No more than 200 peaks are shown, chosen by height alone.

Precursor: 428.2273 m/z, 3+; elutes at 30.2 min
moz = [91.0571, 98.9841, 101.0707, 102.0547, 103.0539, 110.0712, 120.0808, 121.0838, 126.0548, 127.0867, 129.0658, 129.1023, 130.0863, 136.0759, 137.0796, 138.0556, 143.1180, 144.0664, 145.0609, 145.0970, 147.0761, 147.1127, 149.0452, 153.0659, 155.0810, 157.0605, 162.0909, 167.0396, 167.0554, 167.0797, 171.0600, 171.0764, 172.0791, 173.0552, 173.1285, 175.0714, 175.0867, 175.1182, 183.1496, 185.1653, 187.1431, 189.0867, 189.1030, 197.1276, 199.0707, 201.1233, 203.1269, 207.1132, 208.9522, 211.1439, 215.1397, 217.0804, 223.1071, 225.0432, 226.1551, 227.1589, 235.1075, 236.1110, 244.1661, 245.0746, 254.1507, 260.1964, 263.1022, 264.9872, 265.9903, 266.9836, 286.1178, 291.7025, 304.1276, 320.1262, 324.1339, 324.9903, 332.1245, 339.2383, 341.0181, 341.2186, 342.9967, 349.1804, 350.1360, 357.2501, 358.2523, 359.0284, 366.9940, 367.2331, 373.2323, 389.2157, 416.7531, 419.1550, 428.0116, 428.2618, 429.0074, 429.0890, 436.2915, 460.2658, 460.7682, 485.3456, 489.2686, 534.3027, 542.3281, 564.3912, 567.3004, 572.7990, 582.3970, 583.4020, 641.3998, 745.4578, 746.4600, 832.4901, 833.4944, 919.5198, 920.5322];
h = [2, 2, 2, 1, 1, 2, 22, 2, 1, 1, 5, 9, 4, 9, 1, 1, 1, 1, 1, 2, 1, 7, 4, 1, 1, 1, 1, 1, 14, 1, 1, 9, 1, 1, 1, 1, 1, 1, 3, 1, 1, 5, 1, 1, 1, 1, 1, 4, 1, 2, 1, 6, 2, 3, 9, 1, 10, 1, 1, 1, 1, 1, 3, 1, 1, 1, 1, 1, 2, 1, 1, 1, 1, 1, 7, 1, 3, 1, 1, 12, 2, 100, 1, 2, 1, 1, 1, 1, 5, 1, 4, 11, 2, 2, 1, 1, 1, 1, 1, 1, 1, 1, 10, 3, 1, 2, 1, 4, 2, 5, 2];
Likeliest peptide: TDFSSYPKPIK
Match confidence: almost certain
Formula: C60H91N13O18
Calculated monoisotopic mass: 1281.6605 Da
Explained intensity: 32%
Measured neutral mass: 1281.660 Da
Residues the ladder does not order: T1-D2
Identified fragments: immonium F = 120.0808, immonium F isotope = 121.0838, y1-H2O = 129.1023, y1-NH3 = 130.0863, immonium Y = 136.0759, immonium Y isotope = 137.0796, y1 = 147.1127, a2 = 189.0867, b2-H2O = 199.0707, b2 = 217.0804, y2 = 260.1964, y5++ = 291.7025, internal DFS-H2O = 332.1245, y3-H2O = 339.2383, internal DFS = 350.1360, y3 = 357.2501, y3 isotope = 358.2523, y6++ = 373.2323, internal YPK = 389.2157, y7++ = 416.7531, internal PKPI = 436.2915, y8++ = 460.2658, y8++ isotope = 460.7682, y4 = 485.3456, y5 = 582.3970, y5 isotope = 583.4020, y6 = 745.4578, y6 isotope = 746.4600, y7 = 832.4901, y7 isotope = 833.4944, y8 = 919.5198

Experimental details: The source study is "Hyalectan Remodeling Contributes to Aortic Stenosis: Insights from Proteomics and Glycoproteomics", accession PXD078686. Material from Homo sapiens was analysed. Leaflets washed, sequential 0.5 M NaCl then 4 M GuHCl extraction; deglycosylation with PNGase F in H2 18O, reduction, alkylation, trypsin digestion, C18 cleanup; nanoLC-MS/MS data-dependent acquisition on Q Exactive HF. Experimental condition: material: aortic valve leaflet; extract: 4 M guanidine hydrochloride extract (core matrisome), deglycosylated. Proteins were proteolysed with trypsin. Fragmentation by HCD; spectra measured on Q Exactive HF.